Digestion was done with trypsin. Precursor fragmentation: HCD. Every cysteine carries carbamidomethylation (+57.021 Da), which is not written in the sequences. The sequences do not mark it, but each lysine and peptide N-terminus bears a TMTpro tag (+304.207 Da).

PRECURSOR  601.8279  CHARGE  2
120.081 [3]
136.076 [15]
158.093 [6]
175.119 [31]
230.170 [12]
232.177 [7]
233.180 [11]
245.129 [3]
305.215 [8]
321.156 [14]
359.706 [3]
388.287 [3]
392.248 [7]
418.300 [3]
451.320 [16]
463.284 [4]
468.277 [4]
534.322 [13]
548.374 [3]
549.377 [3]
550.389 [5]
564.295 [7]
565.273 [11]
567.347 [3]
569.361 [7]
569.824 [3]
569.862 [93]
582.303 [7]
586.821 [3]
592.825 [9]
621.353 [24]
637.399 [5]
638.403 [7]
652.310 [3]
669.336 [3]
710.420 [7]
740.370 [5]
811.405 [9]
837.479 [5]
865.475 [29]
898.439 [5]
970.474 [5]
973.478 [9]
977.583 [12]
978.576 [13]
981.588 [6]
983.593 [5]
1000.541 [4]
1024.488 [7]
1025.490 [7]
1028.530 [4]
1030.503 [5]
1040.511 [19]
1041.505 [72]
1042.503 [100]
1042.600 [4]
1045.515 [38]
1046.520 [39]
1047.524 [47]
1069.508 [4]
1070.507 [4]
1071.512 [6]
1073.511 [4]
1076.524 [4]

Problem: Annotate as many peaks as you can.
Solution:
- 175.12: y1
- 582.30: y4
- 669.34: y5
- 740.37: y6
- 811.41: y7
- 392.25: b1
- 463.28: b2
- 534.32: b3
- 621.35: b4
- 865.48: b6
- 1028.53: b7
- 158.09: y1-NH3
- 321.16: y2-NH3
- 564.30: y4-H2O
- 565.27: y4-NH3
- 652.31: y5-NH3
- 837.48: a6
- 1000.54: a7
- 592.83: precursor-H2O(2+)
- 120.08: F immonium
- 136.08: Y immonium
- 305.22: cleaved tag

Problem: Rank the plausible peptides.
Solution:
#1 SAASPFYR - high